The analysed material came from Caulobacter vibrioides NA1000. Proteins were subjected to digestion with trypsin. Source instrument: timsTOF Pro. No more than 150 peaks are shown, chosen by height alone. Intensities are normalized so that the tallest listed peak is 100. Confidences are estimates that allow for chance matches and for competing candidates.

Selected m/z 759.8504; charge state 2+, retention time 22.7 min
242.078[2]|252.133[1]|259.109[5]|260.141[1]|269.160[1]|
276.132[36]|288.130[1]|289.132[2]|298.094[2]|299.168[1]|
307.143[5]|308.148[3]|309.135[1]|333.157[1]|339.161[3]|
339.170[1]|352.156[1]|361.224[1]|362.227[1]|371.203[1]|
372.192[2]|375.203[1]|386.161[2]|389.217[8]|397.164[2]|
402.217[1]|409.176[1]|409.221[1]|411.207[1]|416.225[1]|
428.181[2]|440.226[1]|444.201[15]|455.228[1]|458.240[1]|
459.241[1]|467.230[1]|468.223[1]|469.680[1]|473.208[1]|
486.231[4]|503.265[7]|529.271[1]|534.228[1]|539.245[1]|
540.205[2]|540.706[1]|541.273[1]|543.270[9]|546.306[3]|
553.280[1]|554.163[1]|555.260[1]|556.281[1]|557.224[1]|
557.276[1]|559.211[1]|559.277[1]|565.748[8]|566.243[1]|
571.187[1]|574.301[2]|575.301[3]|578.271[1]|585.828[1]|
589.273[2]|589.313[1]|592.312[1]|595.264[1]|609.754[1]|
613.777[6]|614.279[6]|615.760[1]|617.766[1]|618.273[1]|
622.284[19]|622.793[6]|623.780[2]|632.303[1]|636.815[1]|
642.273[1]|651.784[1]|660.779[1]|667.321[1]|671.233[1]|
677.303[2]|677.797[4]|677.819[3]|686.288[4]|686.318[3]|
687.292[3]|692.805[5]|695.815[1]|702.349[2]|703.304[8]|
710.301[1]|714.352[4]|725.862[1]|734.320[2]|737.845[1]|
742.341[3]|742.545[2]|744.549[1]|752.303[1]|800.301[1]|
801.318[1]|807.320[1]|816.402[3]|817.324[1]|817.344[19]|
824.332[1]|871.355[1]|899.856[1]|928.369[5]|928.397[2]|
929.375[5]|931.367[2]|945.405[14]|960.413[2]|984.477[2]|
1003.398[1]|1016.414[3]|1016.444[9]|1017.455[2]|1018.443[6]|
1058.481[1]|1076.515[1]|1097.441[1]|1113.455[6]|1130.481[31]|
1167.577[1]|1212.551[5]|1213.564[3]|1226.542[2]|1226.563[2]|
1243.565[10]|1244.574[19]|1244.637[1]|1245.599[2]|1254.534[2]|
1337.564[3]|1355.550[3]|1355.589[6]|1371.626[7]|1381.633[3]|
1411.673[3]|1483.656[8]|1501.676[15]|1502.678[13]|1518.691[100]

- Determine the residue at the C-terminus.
  Lysine, written K.

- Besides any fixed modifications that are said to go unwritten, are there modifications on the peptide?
  Yes, this peptide carries carbamidomethylation on C8 and carbamidomethylation on C11.

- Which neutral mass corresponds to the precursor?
  The value is 1517.686 Da, the product of (m/z − 1.00728) and 2.

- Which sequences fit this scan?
  FQINAQNC[Carbamidomethyl]VHC[Carbamidomethyl]K
Conf.: 99%

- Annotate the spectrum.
  * 1518.691 = parent
* 276.132 = b2
* 1130.481 = y9
* 622.284 = y10++
* 817.344 = y6
* 444.201 = y3
* 945.405 = y7
* 1243.565 = y10
* 543.270 = y4
* 1016.444 = y8
* 389.217 = b3
* 703.304 = y5
* 565.748 = y9++
* 1371.626 = y11
* 503.265 = b4
* 614.279 = y10-NH3++ iso1
* 1113.455 = y9-NH3
* 613.777 = y10-NH3++
* 928.369 = y7-NH3
* 929.375 = y7-NH3 iso1
* 1212.551 = b10
* 307.143 = y2
* 259.109 = b2-NH3
* 486.231 = b4-NH3
* 686.288 = y5-NH3
* 677.797 = b11-H2O++
* 546.306 = a5
* 687.292 = y5-NH3 iso1
* 686.318 = y11++
* 816.402 = b7
* 1213.564 = b10 iso1
* 1355.550 = b11-NH3
* 1017.455 = y8 iso1
* 702.349 = b6
* 397.164 = C[Carbamidomethyl]VH internal
* 574.301 = b5
* 372.192 = b3-NH3
* 289.132 = y2-H2O
* 298.094 = HC[Carbamidomethyl] internal
* 1226.542 = y10-NH3
* 299.168 = INA internal
* 409.176 = y6++
* 1058.481 = b9-NH3
* 556.281 = b5-H2O
* 800.301 = y6-NH3
* 371.203 = b3-H2O
* 557.224 = y9-NH3++
* 473.208 = y7++
* 557.276 = b5-NH3
* 361.224 = a3

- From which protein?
  Electron transfer flavoprotein-ubiquinone oxidoreductase (fzeA, A0A0H3C7Z9), residues 520 to 531.

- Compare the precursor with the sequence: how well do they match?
  Theoretical m/z = 759.8507, thus error = -0.3 ppm.